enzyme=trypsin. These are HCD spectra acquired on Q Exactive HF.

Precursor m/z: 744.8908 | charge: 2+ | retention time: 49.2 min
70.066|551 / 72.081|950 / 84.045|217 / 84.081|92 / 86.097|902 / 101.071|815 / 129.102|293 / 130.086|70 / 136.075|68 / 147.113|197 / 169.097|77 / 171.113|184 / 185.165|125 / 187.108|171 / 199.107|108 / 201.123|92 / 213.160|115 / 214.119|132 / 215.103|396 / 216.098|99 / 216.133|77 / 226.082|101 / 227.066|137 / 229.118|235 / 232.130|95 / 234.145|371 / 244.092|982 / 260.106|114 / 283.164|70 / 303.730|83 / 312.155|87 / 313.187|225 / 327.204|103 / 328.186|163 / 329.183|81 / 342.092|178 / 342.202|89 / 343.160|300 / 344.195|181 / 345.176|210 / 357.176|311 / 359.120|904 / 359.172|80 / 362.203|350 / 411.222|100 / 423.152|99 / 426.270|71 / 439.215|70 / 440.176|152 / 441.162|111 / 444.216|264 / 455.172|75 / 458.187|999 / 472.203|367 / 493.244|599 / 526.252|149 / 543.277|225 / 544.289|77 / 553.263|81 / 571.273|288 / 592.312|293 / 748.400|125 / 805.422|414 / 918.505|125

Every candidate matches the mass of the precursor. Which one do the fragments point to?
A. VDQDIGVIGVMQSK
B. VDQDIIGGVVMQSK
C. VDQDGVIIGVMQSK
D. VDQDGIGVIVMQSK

Result: B, VDQDIIGGVVMQSK. In terms of matched b and y ions, the counts are 10 for A, 12 for B, 8 for C and 8 for D.

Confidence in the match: confident
What each peak is:
m/z 458.19: b4
m/z 244.09: internal DQ
m/z 72.08: imm. V
m/z 359.12: internal DQD
m/z 86.10: imm. L/I
m/z 101.07: imm. Q
m/z 493.24: y4
m/z 805.42: y8
m/z 215.10: b2
m/z 234.15: y2
m/z 472.20: internal DQDI
m/z 362.20: y3
m/z 357.18: internal QDI
m/z 343.16: b3
m/z 592.31: y5
m/z 129.10: y1-H2O
m/z 571.27: b5
m/z 229.12: internal DI
m/z 313.19: internal GGVV
m/z 543.28: a5
m/z 84.05: imm. Q-NH3
m/z 345.18: y3-NH3
m/z 147.11: y1
m/z 171.11: internal IG
m/z 344.20: y3-H2O
m/z 187.11: a2
m/z 440.18: b4-H2O
m/z 214.12: internal GGV
m/z 748.40: y7
m/z 918.51: y9
m/z 260.11: internal MQ
m/z 441.16: b4-NH3
m/z 327.20: internal IGGV
m/z 216.10: internal QS
m/z 84.08: imm. K-NH3
m/z 201.12: internal DI-CO
m/z 342.20: internal DII
m/z 553.26: b5-H2O
m/z 359.17: internal VMQ
m/z 216.13: y2-H2O
m/z 130.09: y1-NH3